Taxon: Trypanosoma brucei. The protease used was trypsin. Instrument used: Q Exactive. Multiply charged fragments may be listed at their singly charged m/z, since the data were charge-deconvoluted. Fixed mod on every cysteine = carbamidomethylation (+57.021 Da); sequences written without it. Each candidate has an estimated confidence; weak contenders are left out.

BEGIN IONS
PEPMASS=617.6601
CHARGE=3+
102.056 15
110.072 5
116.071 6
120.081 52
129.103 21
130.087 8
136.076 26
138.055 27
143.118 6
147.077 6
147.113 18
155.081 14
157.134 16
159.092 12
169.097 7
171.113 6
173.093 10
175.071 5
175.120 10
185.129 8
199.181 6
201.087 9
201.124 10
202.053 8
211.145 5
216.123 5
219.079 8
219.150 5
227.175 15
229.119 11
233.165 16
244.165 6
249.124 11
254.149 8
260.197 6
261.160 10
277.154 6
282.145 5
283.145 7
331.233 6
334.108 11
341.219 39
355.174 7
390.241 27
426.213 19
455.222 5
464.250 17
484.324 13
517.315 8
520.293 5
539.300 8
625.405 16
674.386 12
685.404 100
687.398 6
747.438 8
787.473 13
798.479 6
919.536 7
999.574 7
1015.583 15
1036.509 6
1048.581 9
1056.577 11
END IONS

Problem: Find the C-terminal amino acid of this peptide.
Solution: Lysine, i.e. K.

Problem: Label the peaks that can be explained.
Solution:
  147.113 y1
  260.197 y2
  331.233 y3
  517.315 y4
  685.404 y6
  798.479 y7
  999.574 y10
  1056.577 y11
  175.071 b2
  129.103 y1-H2O
  130.087 y1-NH3
  147.077 a2
  355.174 int PAW
  426.213 int PAWA
  539.300 int PAWAL
  120.081 imm. F
  159.092 imm. W

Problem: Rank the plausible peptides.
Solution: SSTTFVATGGGSLPAWALK
Reliability: 0.99
Runners-up: none close